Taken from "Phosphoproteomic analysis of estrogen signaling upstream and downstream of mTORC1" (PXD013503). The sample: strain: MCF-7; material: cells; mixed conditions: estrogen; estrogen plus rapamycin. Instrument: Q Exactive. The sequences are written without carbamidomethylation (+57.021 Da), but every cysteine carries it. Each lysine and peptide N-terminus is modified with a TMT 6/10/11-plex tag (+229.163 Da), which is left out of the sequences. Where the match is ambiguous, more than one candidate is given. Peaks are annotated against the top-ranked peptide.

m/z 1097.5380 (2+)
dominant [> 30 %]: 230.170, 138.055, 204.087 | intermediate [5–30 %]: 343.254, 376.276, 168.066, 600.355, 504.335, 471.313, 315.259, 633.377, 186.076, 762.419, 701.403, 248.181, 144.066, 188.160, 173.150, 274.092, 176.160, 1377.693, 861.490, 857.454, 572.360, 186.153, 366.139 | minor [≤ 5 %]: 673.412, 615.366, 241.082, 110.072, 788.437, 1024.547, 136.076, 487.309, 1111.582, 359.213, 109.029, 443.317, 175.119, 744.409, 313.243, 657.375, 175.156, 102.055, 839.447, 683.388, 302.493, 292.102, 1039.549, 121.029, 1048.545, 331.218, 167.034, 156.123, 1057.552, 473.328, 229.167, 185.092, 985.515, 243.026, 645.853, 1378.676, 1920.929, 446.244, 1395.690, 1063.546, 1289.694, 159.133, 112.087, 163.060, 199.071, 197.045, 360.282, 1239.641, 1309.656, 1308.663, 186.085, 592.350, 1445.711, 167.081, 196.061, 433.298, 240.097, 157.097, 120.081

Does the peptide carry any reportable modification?
Reportable modification: yes; phosphorylation on S6.

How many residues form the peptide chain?
14 residues in total.

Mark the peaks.
ion	m/z
y1 +K	376.28
y2 +Q	504.34
y3 +E	633.38
y4 +E	762.42
y5 +V	861.49
y6 +Y	1024.55
y7 +S	1111.58
y8 +Q	1239.64
b1 +L	343.25
b2 +Q	471.31
b3 +E	600.36
b4 +T	701.40
b5 +S	788.44
y2-NH3	487.31
y3-H2O	615.37
y4-H2O	744.41
y9-H3PO4	1308.66
y10-H3PO4	1395.69
b4-H2O	683.39
b6-H3PO4	857.45
b7-H3PO4	985.52
a1	315.26
a2	443.32
a3	572.36
a4	673.41
precursor-H3PO4²⁺	1048.55
imm E	102.06
imm Y	136.08
intact tag	230.17
y9-H3PO4 isotope	1309.66

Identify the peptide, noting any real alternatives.
  LQETSS(+79.97)QSYVEEQK (0.95)